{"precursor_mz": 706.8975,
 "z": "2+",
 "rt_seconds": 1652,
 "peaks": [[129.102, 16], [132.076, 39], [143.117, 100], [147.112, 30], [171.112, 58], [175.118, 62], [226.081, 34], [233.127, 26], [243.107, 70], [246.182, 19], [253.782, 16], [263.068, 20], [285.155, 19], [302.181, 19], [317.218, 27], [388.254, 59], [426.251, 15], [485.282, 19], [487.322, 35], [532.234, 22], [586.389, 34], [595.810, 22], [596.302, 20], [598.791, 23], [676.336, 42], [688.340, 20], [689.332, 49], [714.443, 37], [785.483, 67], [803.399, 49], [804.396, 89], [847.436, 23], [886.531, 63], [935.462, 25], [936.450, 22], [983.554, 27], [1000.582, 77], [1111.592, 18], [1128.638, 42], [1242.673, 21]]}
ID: AVNQNTAQVVAAVK
Reliability: 0.99
Theoretical neutral mass: 1411.7783 Da
Backbone bonds with an ion: 12 of 13
From protein: Huntington interacting protein related 1 (hipr-1, Q02328)
Position in protein: 843-856
Precursor neutral mass: 1411.780 Da
Explained peaks:
  129.102 y1-H2O
  143.117 a2
  147.112 y1
  171.112 b2
  243.107 NQ internal
  246.182 y2
  285.155 b3
  317.218 y3
  388.254 y4
  487.322 y5
  586.389 y6
  714.443 y7
  785.483 y8
  886.531 y9
  983.554 y10-NH3
  1000.582 y10
  1128.638 y11
  1242.673 y12

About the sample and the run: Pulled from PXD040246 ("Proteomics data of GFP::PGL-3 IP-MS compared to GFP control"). Material from Caenorhabditis elegans was analysed. Embryo extracts incubated with GFP-Trap beads, washed, boiled in SDS buffer, SDS-PAGE and in-gel digestion; nanoLC (C18, 73-min gradient) on Orbitrap Exploris 480 with FAIMS Pro (CV -45/-65), DDA, label-free quantification. Sample details: material: embryos; treatment: heat stress (26 °C); extract: GFP-Trap immunoprecipitation. Digestion protease: trypsin. The spectra come from Orbitrap Exploris 480, and fragmentation was by HCD.